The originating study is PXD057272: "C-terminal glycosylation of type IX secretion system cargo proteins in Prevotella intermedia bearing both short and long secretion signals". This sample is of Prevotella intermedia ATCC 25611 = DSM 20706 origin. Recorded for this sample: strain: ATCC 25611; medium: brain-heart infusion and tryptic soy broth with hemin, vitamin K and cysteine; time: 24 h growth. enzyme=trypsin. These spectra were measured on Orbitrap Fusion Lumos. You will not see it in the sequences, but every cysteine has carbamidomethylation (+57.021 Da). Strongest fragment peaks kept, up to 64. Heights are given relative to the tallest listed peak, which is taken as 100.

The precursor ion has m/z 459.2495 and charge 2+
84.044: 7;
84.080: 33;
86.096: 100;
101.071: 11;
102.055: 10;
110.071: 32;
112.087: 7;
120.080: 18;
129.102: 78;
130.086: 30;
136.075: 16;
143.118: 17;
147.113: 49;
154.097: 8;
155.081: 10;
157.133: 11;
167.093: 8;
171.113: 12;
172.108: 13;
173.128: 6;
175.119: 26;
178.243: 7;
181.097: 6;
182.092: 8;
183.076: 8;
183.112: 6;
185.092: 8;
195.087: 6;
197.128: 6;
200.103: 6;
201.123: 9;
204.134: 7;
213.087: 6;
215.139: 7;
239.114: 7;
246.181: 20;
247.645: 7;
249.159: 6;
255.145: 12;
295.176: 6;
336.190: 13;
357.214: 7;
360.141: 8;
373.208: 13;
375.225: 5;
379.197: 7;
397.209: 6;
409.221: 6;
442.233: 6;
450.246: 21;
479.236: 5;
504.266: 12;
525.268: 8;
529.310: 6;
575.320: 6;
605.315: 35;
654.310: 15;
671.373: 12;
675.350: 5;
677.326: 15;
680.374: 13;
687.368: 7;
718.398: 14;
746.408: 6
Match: QALTEEVK, probability 0.99
PTMs: none
Chemical formula: C39H68N10O15
Mass error: -2.3 ppm
Explained intensity: 58%
Annotation:
84.044: 7 immonium E-H2O;
84.080: 33 immonium K-NH3;
86.096: 100 immonium L/I;
101.071: 11 a1;
102.055: 10 immonium E;
110.071: 32 unknown;
112.087: 7 unknown;
120.080: 18 unknown;
129.102: 78 y1-H2O;
130.086: 30 y1-NH3;
136.075: 16 unknown;
143.118: 17 unknown;
147.113: 49 y1;
154.097: 8 unknown;
155.081: 10 unknown;
157.133: 11 unknown;
167.093: 8 unknown;
171.113: 12 unknown;
172.108: 13 a2;
173.128: 6 unknown;
175.119: 26 unknown;
178.243: 7 unknown;
181.097: 6 unknown;
182.092: 8 b2-H2O;
183.076: 8 b2-NH3;
183.112: 6 unknown;
185.092: 8 unknown;
195.087: 6 unknown;
197.128: 6 int(LT-H2O);
200.103: 6 b2;
201.123: 9 unknown;
204.134: 7 unknown;
213.087: 6 unknown;
215.139: 7 int(LT);
239.114: 7 unknown;
246.181: 20 y2;
247.645: 7 unknown;
249.159: 6 unknown;
255.145: 12 unknown;
295.176: 6 b3-H2O;
336.190: 13 unknown;
357.214: 7 y3-H2O;
360.141: 8 int(TEE);
373.208: 13 unknown;
375.225: 5 y3;
379.197: 7 unknown;
397.209: 6 b4-NH3;
409.221: 6 unknown;
442.233: 6 unknown;
450.246: 21 parent-H2O²⁺;
479.236: 5 unknown;
504.266: 12 y4;
525.268: 8 b5-H2O;
529.310: 6 unknown;
575.320: 6 unknown;
605.315: 35 y5;
654.310: 15 b6-H2O;
671.373: 12 unknown;
675.350: 5 unknown;
677.326: 15 unknown;
680.374: 13 unknown;
687.368: 7 unknown;
718.398: 14 y6;
746.408: 6 unknown